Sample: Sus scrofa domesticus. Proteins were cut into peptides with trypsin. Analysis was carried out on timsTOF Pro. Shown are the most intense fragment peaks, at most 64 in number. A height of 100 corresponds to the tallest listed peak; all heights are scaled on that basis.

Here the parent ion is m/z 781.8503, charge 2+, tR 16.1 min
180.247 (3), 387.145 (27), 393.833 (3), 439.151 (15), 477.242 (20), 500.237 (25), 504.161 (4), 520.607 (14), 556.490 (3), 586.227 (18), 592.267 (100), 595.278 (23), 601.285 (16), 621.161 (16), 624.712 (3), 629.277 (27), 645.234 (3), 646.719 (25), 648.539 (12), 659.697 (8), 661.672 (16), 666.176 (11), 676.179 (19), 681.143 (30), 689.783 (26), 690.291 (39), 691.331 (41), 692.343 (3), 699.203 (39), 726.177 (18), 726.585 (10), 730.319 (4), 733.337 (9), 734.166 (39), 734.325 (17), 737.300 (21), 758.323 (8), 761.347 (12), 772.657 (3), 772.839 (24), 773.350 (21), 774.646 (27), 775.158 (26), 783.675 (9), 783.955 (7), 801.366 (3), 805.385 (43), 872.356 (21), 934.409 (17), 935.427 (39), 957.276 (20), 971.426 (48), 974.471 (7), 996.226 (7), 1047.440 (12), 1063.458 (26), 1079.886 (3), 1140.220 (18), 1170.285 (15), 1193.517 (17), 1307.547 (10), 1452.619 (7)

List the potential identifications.
#1 LAADEEENVDSNTR (99%)

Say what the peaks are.
477.242 y4, 500.237 b5, 592.267 y5, 601.285 a6, 629.277 b6, 689.783 y12++, 690.291 y12++ isotope, 691.331 y6, 730.319 a7, 758.323 b7, 772.839 parent-H2O++, 773.350 parent-NH3++, 805.385 y7, 872.356 b8, 934.409 y8, 971.426 b9, 1063.458 y9, 1307.547 y11

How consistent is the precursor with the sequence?
The m/z calculates to 781.8501, so the error is +0.3 ppm.

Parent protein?
Transferrin receptor protein 1 (TFRC, Q8HZV3), residues 40 to 53 (other genes whose proteins hold it: 6).

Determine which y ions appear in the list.
y4, y5, y6, y7, y8, y9, y11 and y12.

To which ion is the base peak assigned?
m/z 592.267 is due to y5, that is, the last 5 residues (DSNTR), charge 1+.